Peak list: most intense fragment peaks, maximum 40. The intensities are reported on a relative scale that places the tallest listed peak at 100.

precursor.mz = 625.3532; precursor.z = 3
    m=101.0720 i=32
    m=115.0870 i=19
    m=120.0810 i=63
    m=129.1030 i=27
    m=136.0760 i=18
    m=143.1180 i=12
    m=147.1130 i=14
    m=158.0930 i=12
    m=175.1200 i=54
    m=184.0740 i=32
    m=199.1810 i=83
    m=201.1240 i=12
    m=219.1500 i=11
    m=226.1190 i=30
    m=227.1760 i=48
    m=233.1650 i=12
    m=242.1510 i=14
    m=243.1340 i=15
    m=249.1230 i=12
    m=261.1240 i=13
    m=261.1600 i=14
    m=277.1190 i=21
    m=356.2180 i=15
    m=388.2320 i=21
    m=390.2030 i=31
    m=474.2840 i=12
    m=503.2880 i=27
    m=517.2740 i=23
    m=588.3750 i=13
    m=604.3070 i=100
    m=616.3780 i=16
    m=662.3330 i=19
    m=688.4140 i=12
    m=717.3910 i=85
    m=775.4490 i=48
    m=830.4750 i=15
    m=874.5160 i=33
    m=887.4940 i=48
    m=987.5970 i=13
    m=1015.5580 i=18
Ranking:
* C[Carbamidomethyl]KPYLPQIVSTILWR (high)
Modified residues: carbamidomethylation on C1 | Intensity explained: 25% | Backbone bonds with an ion: 7 of 14 | Protein: U2 snRNP component prp10 (NCU03042, Q7SDG6) | Organism: Neurospora crassa | Order not shown by the fragments: C1-L5, P6-Q7, T11-I12, L13-W14
Assigned peaks:
imm(Q) 101.0720
imm(Y) 136.0760
y1-NH3 158.0930
y1 175.1200
y6++ 388.2320
y3 474.2840
b5 662.3330
y5 688.4140
y6 775.4490
y7 874.5160
y8 987.5970

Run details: Taxon: Neurospora crassa. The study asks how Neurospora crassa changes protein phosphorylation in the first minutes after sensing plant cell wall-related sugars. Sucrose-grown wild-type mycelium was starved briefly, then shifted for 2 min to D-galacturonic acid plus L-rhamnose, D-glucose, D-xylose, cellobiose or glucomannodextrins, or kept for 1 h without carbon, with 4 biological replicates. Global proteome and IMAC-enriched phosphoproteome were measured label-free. Experimental condition: strain: FGSC 2489; genotype: wild type; medium: Vogel's salts, pre-grown on 2% sucrose; treatment: cellobiose; dose: 0.5%; time: 2 minute. Digestion was done with trypsin. The mass spectrometer was Q Exactive.